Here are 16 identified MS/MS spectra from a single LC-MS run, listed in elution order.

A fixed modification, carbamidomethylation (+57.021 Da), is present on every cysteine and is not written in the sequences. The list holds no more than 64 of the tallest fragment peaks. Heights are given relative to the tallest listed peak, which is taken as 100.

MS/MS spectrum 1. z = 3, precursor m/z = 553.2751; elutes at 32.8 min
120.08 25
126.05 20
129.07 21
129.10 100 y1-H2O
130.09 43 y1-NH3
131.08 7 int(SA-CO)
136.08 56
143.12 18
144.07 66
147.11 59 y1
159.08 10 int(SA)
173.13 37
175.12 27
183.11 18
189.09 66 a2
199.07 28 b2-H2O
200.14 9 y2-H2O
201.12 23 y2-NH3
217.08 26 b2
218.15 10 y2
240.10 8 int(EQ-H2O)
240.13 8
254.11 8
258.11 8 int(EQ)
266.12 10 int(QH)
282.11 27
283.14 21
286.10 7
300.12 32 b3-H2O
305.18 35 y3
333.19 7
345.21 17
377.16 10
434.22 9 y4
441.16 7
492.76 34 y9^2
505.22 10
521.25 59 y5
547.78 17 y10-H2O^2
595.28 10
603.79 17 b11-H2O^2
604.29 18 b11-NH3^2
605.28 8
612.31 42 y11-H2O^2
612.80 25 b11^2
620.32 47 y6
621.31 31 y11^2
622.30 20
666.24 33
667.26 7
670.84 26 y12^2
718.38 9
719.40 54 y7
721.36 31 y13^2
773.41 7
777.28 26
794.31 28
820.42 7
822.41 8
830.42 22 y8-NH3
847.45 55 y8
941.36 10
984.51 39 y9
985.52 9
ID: DTTVEQHQVVSESAK (confidence 99%)
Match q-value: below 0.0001 | Residues the ladder does not order: D1-T2, E5-Q6

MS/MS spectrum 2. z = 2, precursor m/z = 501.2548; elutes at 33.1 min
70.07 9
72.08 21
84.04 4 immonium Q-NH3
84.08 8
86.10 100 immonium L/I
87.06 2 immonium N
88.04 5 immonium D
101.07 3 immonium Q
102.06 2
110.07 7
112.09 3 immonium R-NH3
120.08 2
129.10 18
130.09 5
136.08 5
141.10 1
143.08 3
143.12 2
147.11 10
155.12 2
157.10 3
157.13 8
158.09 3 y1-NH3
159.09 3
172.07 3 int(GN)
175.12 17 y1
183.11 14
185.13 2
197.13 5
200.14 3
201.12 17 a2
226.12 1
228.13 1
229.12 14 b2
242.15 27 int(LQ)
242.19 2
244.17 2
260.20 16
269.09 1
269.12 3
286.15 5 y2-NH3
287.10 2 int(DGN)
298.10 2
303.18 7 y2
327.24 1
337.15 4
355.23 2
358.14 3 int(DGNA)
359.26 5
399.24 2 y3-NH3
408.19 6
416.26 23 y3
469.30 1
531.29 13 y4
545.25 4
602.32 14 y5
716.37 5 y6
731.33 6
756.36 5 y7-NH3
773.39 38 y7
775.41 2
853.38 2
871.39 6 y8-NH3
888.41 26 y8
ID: LDGNADLQR (confidence 99%)
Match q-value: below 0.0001 | Residues the ladder does not order: none

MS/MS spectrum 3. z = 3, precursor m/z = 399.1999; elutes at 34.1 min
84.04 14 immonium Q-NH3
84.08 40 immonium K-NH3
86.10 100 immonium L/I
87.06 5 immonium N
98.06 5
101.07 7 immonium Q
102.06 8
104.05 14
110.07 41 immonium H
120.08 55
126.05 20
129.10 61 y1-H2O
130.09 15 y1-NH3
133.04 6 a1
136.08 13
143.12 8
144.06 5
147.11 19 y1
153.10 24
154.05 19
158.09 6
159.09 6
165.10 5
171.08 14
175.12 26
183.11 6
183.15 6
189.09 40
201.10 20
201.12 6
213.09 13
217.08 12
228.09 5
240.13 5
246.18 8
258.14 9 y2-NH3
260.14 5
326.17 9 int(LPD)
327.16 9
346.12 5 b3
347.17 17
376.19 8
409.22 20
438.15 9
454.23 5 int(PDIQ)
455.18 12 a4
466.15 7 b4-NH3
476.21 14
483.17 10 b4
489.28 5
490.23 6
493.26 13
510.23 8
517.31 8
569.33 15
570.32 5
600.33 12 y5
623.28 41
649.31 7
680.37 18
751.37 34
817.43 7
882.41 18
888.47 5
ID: CANHLPDIQK (confidence 99%)
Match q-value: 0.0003 | Residues the ladder does not order: C1-N3, P6-Q9

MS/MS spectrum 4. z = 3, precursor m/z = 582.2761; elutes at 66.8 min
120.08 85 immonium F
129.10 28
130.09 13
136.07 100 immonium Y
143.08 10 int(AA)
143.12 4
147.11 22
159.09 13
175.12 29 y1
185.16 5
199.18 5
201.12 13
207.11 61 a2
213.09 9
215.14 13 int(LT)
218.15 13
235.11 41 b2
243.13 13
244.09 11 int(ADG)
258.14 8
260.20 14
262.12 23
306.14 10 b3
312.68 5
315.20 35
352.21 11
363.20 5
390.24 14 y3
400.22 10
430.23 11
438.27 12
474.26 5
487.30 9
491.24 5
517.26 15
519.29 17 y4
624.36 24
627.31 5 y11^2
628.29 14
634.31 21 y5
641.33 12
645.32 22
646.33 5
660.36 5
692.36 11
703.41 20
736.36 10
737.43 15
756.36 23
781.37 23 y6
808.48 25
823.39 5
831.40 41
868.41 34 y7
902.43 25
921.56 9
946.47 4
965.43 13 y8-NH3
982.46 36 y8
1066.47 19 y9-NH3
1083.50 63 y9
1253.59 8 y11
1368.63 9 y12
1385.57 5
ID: YAAADGLTNSFDESKR (confidence 99%)
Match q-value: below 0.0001 | Residues the ladder does not order: Y1-A2, G6-L7, S14-K15

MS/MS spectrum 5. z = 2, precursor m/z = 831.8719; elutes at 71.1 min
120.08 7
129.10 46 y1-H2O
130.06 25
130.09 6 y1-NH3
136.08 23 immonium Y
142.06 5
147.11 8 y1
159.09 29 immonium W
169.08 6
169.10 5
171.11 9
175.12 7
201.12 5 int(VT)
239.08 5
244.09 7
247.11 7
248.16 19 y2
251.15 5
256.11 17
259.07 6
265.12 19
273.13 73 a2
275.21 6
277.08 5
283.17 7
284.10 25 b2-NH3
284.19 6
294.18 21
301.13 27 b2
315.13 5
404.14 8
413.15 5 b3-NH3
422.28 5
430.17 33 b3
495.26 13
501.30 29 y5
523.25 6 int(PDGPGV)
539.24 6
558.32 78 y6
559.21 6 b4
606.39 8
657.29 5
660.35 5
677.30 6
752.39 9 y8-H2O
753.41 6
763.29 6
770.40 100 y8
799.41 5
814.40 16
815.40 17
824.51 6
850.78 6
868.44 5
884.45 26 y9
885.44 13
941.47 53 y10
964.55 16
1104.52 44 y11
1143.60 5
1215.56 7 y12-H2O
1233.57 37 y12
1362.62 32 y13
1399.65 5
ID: NWEEYGNPDGPGVTK (confidence 99%)
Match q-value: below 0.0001 | Residues the ladder does not order: N1-W2, P8-D9, P11-V13

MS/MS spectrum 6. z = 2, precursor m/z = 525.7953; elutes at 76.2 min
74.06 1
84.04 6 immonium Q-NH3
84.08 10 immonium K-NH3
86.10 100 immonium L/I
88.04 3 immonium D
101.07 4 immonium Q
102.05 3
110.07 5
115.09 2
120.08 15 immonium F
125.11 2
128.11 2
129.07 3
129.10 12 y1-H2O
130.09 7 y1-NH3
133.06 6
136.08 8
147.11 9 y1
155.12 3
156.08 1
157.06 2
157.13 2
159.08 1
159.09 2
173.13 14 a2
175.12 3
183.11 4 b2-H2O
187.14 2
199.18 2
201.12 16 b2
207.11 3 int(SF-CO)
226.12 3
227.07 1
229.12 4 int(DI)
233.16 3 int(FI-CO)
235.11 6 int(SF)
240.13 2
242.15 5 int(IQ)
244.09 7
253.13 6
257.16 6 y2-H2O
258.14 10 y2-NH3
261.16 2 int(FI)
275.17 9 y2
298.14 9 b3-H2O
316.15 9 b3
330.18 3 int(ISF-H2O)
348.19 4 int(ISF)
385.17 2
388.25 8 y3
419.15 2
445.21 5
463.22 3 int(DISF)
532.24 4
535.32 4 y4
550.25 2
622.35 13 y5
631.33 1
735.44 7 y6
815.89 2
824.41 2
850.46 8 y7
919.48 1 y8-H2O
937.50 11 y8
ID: LSDISFIQK (confidence 99%)
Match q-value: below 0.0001 | Residues the ladder does not order: none

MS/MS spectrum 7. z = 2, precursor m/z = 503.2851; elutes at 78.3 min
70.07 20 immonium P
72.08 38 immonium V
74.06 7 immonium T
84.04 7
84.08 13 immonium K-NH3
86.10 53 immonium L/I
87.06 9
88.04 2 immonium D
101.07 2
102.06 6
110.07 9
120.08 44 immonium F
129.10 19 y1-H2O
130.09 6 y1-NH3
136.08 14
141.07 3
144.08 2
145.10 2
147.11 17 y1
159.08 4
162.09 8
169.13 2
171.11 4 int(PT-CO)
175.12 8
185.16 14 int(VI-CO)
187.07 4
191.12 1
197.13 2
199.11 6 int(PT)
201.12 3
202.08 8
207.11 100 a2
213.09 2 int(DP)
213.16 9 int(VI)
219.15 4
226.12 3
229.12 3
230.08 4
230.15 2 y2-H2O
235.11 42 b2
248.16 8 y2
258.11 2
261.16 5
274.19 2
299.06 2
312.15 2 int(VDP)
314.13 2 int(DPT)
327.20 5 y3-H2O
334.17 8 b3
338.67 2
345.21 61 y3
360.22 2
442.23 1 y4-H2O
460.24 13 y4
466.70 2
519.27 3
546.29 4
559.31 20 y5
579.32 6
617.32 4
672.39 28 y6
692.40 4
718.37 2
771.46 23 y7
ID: SFVIVDPTK (confidence 99%)
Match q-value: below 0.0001 | Residues the ladder does not order: S1-F2

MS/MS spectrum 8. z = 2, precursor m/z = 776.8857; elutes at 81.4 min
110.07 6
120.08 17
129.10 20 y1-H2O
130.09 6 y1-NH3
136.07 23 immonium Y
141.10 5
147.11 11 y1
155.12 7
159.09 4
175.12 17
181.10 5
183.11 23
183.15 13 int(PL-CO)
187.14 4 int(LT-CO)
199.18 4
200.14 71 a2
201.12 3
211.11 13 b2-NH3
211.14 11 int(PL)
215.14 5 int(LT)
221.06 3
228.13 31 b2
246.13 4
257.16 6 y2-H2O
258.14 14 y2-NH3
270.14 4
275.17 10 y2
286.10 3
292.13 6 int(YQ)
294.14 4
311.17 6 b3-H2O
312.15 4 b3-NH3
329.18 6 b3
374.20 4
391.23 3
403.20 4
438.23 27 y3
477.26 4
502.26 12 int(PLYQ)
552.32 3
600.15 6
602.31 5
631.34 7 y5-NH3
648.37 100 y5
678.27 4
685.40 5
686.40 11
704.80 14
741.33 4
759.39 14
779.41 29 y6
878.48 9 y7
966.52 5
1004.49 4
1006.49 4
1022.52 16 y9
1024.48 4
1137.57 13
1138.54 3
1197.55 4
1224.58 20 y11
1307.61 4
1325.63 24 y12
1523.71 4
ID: NLTSDGSVMPLYQK (confidence 99%)
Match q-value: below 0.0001 | Residues the ladder does not order: N1-L2, S4-D5, G6-S7, P10-L11

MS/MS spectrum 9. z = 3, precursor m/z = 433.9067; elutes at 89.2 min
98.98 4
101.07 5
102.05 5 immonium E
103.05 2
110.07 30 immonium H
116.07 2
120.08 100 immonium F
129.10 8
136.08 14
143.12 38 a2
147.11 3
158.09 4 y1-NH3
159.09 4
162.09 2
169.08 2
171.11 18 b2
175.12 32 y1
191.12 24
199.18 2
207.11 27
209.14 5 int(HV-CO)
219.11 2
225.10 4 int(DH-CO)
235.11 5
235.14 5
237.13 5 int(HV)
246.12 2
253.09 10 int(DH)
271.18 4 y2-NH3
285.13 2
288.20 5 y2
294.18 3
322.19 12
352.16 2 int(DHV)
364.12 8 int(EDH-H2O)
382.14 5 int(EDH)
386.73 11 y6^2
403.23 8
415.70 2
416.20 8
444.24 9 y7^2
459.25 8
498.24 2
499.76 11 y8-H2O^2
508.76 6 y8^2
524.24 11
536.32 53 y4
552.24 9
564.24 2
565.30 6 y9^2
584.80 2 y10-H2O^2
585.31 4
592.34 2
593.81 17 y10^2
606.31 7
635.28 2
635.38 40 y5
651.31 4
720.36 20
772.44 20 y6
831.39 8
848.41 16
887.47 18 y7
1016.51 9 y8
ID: LGLEDHVTFLR (confidence 99%)
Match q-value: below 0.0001 | Residues the ladder does not order: T8-F9

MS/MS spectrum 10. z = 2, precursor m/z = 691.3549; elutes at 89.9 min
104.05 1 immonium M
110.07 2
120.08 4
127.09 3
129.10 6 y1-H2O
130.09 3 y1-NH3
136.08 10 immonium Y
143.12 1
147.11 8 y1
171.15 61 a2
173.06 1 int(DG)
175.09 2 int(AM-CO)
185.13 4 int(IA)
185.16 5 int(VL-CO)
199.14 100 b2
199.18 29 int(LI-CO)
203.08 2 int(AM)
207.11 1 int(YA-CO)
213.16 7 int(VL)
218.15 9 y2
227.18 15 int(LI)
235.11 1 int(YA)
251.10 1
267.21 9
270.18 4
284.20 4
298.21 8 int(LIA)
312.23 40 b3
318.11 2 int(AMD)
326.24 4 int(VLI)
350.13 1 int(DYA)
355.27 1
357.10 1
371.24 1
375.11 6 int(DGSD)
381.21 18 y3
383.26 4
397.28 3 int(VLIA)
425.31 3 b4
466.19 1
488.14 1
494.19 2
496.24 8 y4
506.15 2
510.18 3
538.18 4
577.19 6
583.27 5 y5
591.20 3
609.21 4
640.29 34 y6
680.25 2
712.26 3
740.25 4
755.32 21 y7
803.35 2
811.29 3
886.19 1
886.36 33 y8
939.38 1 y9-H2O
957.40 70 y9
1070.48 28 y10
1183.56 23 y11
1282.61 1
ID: VVLIAMDGSDYAK (confidence 99%)
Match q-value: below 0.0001 | Residues the ladder does not order: none

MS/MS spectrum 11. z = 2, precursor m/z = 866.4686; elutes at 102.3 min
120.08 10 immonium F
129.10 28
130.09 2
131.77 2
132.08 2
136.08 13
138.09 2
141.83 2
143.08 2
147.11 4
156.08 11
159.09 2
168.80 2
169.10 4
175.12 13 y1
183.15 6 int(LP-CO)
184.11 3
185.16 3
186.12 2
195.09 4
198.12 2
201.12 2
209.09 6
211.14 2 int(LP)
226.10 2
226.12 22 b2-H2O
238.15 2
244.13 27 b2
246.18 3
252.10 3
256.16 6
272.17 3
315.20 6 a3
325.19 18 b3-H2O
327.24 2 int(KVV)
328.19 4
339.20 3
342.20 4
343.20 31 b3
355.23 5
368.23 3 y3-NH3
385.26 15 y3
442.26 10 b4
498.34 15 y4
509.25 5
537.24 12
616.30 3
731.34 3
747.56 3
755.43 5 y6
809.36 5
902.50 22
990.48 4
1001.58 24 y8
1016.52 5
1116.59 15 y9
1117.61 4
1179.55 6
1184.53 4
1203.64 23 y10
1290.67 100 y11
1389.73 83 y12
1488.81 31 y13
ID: DKVVSSDVFQELPLR (confidence 99%)
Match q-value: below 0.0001 | Residues the ladder does not order: D1-K2, V8-F9, Q10-E11, P13-L14

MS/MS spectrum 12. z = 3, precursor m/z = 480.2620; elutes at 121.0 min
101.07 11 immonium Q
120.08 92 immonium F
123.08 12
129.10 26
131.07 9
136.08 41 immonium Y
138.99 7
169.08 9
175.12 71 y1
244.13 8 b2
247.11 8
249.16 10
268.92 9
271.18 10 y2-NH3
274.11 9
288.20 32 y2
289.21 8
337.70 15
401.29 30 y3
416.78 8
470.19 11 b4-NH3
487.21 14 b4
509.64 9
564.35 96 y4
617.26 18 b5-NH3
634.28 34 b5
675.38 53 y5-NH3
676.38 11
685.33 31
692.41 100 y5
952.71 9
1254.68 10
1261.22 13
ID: DKENFLQYLLR (confidence 99%)
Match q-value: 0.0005 | Residues the ladder does not order: D1-K2, E3-N4

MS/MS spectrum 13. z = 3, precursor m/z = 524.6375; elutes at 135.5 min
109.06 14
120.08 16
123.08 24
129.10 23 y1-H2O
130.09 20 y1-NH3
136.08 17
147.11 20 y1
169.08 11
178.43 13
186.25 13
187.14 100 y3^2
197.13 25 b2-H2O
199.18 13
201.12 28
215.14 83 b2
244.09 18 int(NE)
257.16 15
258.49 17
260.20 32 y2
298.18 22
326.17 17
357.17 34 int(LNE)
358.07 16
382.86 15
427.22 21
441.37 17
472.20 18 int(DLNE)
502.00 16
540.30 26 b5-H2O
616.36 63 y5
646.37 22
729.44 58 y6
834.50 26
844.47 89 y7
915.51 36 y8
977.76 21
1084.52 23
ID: LTLTEVADLNELLK (confidence 90%)
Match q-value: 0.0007 | Residues the ladder does not order: L1-T2, L3-V6, N10-E11

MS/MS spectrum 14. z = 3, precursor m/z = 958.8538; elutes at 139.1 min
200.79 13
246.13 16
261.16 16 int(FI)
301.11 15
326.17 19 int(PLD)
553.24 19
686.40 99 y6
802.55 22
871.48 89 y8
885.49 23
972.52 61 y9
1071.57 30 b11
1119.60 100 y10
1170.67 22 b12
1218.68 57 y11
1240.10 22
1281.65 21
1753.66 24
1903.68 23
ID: VSPVKDFIAGGVGGVCLVFTGQPLDTIK (confidence 90%)
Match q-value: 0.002 | Residues the ladder does not order: V1-G11, G13-L17, G21-Q22, P23-K28

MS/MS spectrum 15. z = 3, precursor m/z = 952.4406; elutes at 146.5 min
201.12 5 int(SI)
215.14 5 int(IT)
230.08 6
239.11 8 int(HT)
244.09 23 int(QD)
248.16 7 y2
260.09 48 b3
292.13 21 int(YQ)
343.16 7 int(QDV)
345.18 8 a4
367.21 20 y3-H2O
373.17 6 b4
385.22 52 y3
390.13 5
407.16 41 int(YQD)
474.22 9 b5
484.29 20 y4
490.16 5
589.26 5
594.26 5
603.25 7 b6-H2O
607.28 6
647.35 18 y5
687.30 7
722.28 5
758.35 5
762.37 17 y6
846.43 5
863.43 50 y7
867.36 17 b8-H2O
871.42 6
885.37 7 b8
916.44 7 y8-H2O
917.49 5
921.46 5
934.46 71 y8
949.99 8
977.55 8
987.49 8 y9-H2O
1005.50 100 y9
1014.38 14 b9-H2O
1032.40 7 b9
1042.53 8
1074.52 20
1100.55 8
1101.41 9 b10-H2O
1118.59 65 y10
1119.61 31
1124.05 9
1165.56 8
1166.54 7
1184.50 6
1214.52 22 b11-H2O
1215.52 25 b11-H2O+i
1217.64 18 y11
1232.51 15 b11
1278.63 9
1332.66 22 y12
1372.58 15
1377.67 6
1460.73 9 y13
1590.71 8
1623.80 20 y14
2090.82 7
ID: SGDITM[Oxidation]TYM[Oxidation]SIYQDVLAATDYVHTK (confidence 99%)
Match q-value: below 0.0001 | Residues the ladder does not order: S1-D3, M6-Y8, S10-I11, T24-K25

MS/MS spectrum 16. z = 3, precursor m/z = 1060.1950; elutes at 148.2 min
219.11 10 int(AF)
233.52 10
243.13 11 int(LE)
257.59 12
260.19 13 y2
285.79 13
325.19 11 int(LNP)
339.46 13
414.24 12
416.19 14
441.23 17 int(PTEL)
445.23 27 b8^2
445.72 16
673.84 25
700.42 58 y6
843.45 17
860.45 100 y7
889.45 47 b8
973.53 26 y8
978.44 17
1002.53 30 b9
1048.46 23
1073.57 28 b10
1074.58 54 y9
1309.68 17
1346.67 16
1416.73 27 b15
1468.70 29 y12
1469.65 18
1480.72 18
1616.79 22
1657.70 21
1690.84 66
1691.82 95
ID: HLNPLENALAGSGAAFFCSFTLCPTELIK (confidence 90%)
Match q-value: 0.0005 | Residues the ladder does not order: H1-A8, G11-A15, C18-F20, P24-L27, I28-K29

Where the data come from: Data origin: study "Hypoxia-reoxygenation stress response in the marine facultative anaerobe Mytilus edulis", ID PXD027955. The sample is from Mytilus edulis. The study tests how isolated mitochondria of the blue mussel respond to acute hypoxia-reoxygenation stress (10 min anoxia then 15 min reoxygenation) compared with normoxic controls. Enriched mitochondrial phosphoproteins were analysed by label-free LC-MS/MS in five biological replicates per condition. Sample conditions: material: digestive gland mitochondria; extract: phosphoprotein enrichment; treatment: normoxic control. Proteolysis: trypsin. The mass spectrometer was Q Exactive.